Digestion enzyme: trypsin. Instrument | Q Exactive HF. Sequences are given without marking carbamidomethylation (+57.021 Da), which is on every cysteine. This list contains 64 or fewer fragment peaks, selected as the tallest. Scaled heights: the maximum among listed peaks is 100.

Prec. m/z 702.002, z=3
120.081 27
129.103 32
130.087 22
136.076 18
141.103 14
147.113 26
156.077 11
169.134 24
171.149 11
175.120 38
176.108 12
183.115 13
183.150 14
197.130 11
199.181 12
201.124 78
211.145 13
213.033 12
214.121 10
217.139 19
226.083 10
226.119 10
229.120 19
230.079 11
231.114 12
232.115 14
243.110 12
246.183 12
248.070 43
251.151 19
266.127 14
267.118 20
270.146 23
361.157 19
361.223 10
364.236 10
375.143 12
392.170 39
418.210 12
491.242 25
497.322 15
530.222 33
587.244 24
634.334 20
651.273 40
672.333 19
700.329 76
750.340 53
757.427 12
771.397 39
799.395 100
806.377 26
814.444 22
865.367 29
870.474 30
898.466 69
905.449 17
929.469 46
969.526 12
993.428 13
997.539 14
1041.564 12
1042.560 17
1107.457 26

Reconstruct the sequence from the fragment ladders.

A precursor at m/z 702.002 with charge 3+ means a neutral mass of 2102.984 Da.

The y-ion series, read from the C-terminus, with a start of 19.018 (water plus a proton):
y1 175.120: +156.102 = R
y3 392.170: +217.050 = a gap, perhaps C(+57.02) + G
y4 491.242: +99.072 = V
y5 651.273: +160.031 = C(+57.02)
y6 750.340: +99.067 = V
y7 865.367: +115.027 = D
y8 993.428: +128.061 = Q
Step from the last y ion to MH+: 1110.56 = a stretch that the mass alone does not identify

Start at 1.007 (a proton) and follow the b series from the N-terminus:
b ion 530.222: +529.215 = a stretch that the mass alone does not identify
b ion 587.244: +57.022 = G
b ion 700.329: +113.085 = L/I
b ion 799.395: +99.066 = V
b ion 898.466: +99.071 = V
b ion 997.539: +99.073 = V

The complement of y 993.428 lies 114.03 from b 997.539: N

These steps get as far as [529.215 Da]GLVVVNQDVCV[217.050 Da]R, leaving the gaps open. Mass does not tell L from I, so L stands for either.

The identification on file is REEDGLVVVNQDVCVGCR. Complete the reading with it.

529.215 = REED (calculated 529.213)
217.050 = GC[Carbamidomethyl] (calculated 217.052)
Calculated mass 2102.984 Da; observed 2102.984 Da.

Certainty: very high, 99%
Annotated peaks:
mz,ion
799.40,b7
700.33,b6
898.47,b8
750.34,y6
651.27,y5
392.17,y3
771.40,a7
175.12,y1
530.22,b4
870.47,a8
865.37,y7
491.24,y4
587.24,b5
672.33,a6
997.54,b9
993.43,y8
375.14,y3-NH3